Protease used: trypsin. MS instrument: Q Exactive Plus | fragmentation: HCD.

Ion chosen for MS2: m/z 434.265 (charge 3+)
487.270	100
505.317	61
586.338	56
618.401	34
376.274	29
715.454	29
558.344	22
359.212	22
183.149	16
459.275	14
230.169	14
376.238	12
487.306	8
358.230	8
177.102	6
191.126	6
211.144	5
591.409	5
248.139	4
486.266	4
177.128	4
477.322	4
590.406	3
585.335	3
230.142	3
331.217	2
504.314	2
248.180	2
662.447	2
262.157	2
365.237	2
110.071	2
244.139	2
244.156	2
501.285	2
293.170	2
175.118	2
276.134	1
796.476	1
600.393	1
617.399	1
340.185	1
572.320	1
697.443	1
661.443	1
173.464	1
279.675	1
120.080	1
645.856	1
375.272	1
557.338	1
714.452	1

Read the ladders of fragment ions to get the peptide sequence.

Precursor m/z 434.265 at 3+ works out to 1299.773 Da neutral mass.

We read the y series from the C-terminus, starting from water plus a proton (19.018):
y1 376.274: +357.256 = K(+229.16)
y2 505.317: +129.043 = E
y3 618.401: +113.084 = L/I
y4 715.454: +97.053 = P
What remains between the final y ion and the whole peptide (MH+)? 585.33 = a gap, not read here

The b series goes from the N-terminus, and its starting value is a proton (1.007):
b1 359.212: +358.205 = E with the terminal +229.16
b2 487.270: +128.058 = Q
b3 586.338: +99.068 = V
b5 796.476: +210.138 = a mass that would fit L/I + P
Going from the last b ion to the whole peptide (MH+ minus water): 486.29 = a mass that would fit E + K(+229.16)

Peptide: (tmt)-EQVPLEK(tmt) | calculated mass: 1299.780 Da. The masses do not tell L from I, so that choice is not read from the ladders.

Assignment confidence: 99%
Peak assignments: y1+ (376.27); y2+ (505.32); y3+ (618.40); y4+ (715.45); y4++ (358.23); b1+ (359.21); b2+ (487.27); b3+ (586.34); b5+ (796.48); y2-H2O+ (487.31); y2-H2O++ (244.16); y3-H2O+ (600.39); y4-H2O+ (697.44); a1+ (331.22); a2+ (459.28); a3+ (558.34); PL-CO internal (183.15); PL internal (211.14); PLE internal (340.19); intact tag (230.17)